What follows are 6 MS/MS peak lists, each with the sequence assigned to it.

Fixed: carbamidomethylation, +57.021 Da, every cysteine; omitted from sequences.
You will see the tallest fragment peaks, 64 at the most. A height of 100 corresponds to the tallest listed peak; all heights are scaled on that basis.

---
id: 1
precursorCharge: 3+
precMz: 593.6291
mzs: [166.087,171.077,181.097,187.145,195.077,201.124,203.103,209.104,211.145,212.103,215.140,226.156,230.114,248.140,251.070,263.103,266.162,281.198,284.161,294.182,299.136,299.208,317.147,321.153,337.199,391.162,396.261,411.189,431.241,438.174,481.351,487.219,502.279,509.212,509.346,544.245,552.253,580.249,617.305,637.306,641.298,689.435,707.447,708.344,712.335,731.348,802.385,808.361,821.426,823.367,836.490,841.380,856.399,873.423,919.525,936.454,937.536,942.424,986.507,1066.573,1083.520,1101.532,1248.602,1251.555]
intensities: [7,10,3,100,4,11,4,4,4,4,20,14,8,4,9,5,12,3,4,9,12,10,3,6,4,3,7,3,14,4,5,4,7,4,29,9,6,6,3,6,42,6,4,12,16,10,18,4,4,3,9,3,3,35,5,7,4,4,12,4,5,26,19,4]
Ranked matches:
1. TLSTQFN(+0.98)LAANDAHKF | 0.99
PTMs: deamidation on N7
Calculated mass: 1777.8635 Da
Backbone bonds with an ion: 12 of 15
Species: Caenorhabditis elegans
Fragment assignments: 166.087: y1, 294.182: y2, 431.241: y3, 502.279: y4, 617.305: y5, 731.348: y6, 802.385: y7, 873.423: y8, 986.507: y9, 1101.532: y10, 1248.602: y11, 215.140: b2, 856.399: y8-NH3, 1083.520: y10-H2O, 284.161: b3-H2O, 187.145: a2, 201.124: int. LS, 209.104: int. AH, 212.103: int. TQ-H2O, 230.114: int. TQ, 263.103: int. FN(+0.98), 266.162: int. HK, 299.136: int. STQ-H2O, 317.147: int. STQ, 337.199: int. AHK, 391.162: int. QFN(+0.98), 438.174: int. NDAH

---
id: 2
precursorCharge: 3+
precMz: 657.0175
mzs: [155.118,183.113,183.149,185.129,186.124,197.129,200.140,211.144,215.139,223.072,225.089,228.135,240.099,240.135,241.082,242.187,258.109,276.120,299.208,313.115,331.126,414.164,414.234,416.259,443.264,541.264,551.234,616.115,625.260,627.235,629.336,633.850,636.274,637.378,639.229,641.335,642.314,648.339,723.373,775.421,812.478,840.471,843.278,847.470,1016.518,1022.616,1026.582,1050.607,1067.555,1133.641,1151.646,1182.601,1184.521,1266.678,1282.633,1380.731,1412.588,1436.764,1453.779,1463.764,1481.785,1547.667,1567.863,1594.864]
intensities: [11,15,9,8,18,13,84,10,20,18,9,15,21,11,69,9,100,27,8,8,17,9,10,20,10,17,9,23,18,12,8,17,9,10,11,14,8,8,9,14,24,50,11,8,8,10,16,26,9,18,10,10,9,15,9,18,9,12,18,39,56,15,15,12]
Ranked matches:
1. AKVDGNRVPITDNTIVEQ | 0.99
PTMs: none
Calculated mass: 1968.0276 Da
Backbone bonds with an ion: 11 of 17
Species: Caenorhabditis elegans
Fragment assignments: 276.120: y2, 200.140: b2, 299.208: b3, 414.234: b4, 840.471: b8, 1050.607: b10, 1151.646: b11, 1266.678: b12, 633.850: b12++, 1380.731: b13, 1481.785: b14, 1594.864: b15, 847.470: b16++, 258.109: y2-H2O, 183.113: b2-NH3, 1133.641: b11-H2O, 1463.764: b14-H2O, 812.478: a8, 1022.616: a10, 1453.779: a14, 183.149: int. PI-CO, 197.129: int. VP, 211.144: int. PI, 215.139: int. IT, 313.115: int. TDN-H2O, 331.126: int. TDN, 541.264: int. PITDN, 642.314: int. PITDNT

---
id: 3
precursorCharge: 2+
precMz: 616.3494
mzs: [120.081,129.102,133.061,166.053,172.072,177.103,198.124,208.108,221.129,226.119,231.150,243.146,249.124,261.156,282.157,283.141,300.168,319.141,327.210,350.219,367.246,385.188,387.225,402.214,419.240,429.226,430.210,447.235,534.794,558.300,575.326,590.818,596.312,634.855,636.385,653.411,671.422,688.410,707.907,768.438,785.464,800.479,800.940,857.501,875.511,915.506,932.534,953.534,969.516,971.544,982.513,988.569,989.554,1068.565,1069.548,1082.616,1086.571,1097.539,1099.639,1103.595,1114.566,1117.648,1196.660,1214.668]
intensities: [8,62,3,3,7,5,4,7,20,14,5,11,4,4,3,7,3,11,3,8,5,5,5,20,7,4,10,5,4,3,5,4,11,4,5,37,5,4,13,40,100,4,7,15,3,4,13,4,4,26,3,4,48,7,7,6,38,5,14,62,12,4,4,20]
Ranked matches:
1. KNGFPIRASKN | 0.99
PTMs: none
Calculated mass: 1230.6833 Da
Backbone bonds with an ion: 8 of 10
Species: Caenorhabditis elegans
Fragment assignments: 133.061: y1, 261.156: y2, 575.326: y5, 688.410: y6, 785.464: y7, 932.534: y8, 989.554: y9, 1103.595: y10, 243.146: b2, 300.168: b3, 447.235: b4, 971.544: b9, 1099.639: b10, 558.300: y5-NH3, 768.438: y7-NH3, 915.506: y8-NH3, 1086.571: y10-NH3, 226.119: b2-NH3, 282.157: b3-H2O, 283.141: b3-NH3, 429.226: b4-H2O, 430.210: b4-NH3, 953.534: b9-H2O, 1082.616: b10-NH3, 419.240: a4, 172.072: int. NG, 319.141: int. NGF, 367.246: int. PIR, 653.411: int. PIRASK, 120.081: immonium F

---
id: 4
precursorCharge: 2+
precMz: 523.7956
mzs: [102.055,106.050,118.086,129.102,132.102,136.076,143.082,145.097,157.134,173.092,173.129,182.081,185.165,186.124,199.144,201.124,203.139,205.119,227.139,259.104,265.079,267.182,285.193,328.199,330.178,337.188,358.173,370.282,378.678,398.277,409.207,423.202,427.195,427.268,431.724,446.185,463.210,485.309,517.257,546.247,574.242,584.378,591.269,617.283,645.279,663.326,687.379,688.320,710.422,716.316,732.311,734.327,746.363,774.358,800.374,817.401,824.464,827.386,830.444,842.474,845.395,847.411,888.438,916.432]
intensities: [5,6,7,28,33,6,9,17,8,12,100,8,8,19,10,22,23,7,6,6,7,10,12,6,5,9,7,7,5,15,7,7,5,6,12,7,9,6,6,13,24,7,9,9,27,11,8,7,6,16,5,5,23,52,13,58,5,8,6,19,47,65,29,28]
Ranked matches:
1. GKVISVGSNVS | 0.90
PTMs: none
Calculated mass: 1045.5768 Da
Backbone bonds with an ion: 7 of 10
Species: Caenorhabditis elegans
Fragment assignments: 106.050: y1, 205.119: y2, 186.124: b2, 285.193: b3, 398.277: b4, 485.309: b5, 584.378: b6, 842.474: b9, 446.185: y5-NH3, 267.182: b3-H2O, 710.422: b8-H2O, 824.464: b9-H2O, 370.282: a4

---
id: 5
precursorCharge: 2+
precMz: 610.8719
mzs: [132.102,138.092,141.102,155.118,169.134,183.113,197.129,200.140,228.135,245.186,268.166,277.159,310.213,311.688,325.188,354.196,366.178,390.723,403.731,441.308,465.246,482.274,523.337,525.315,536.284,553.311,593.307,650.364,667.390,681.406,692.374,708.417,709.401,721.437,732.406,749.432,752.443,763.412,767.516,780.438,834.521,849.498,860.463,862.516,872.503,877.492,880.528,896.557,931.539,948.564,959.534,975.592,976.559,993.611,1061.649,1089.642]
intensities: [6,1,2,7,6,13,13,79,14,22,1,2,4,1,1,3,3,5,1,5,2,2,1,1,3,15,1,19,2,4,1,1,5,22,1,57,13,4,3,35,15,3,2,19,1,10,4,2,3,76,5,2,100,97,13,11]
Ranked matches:
1. NLPERVAPVIL | 0.99
PTMs: none
Calculated mass: 1219.7289 Da
Backbone bonds with an ion: 8 of 10
Species: Caenorhabditis elegans
Fragment assignments: 132.102: y1, 245.186: y2, 441.308: y4, 767.516: y7, 896.557: y8, 993.611: y9, 228.135: b2, 325.188: b3, 709.401: b6, 780.438: b7, 390.723: b7++, 877.492: b8, 976.559: b9, 1089.642: b10, 975.592: y9-H2O, 593.307: b5-NH3, 692.374: b6-NH3, 763.412: b7-NH3, 860.463: b8-NH3, 959.534: b9-NH3, 200.140: a2, 681.406: a6, 752.443: a7, 849.498: a8, 948.564: a9, 1061.649: a10, 169.134: int. PV-CO, 197.129: int. PV, 268.166: int. VAP, 310.213: int. PVI, 482.274: int. PERV, 553.311: int. PERVA, 650.364: int. PERVAP

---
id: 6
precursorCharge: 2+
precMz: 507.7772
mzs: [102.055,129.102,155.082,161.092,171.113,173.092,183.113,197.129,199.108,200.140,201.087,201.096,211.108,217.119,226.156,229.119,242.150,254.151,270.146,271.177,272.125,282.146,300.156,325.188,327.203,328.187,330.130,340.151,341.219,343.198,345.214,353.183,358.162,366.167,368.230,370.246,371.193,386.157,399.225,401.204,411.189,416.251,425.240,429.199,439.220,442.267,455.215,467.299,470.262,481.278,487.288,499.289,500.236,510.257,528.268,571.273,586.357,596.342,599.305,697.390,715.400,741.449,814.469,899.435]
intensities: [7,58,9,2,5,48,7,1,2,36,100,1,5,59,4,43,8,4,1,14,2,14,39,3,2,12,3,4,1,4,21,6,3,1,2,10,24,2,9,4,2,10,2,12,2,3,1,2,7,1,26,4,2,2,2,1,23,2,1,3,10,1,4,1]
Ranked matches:
1. AEVEVAAKPT | 0.99
PTMs: none
Calculated mass: 1013.5393 Da
Backbone bonds with an ion: 7 of 9
Species: Caenorhabditis elegans
Fragment assignments: 217.119: y2, 345.214: y3, 416.251: y4, 487.288: y5, 586.357: y6, 715.400: y7, 814.469: y8, 201.087: b2, 300.156: b3, 429.199: b4, 528.268: b5, 599.305: b6, 102.055: y1-H2O, 199.108: y2-H2O, 327.203: y3-H2O, 328.187: y3-NH3, 399.225: y4-NH3, 470.262: y5-NH3, 697.390: y7-H2O, 282.146: b3-H2O, 411.189: b4-H2O, 510.257: b5-H2O, 173.092: a2, 401.204: a4, 171.113: int. VA, 200.140: int. AK, 211.108: int. EV-H2O, 226.156: int. KP, 229.119: int. EV, 242.150: int. VAA, 271.177: int. AAK, 340.151: int. EVE-H2O, 358.162: int. EVE, 368.230: int. AAKP, 370.246: int. VAAK, 371.193: int. EVAA

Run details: The sample is from Caenorhabditis elegans. The study asks whether the disordered C-terminal domain of the synaptonemal complex protein SYP-4 carries phosphorylation sites that regulate meiotic crossovers in C. elegans. HA-tagged SYP-4 was immunoprecipitated from meiotic nuclei of synchronised young adults (three biological replicates; two trypsin-digested, one chymotrypsin-digested) and analysed for phosphosites. There are no treatment or genotype comparisons. The proteins had been digested by chymotrypsin.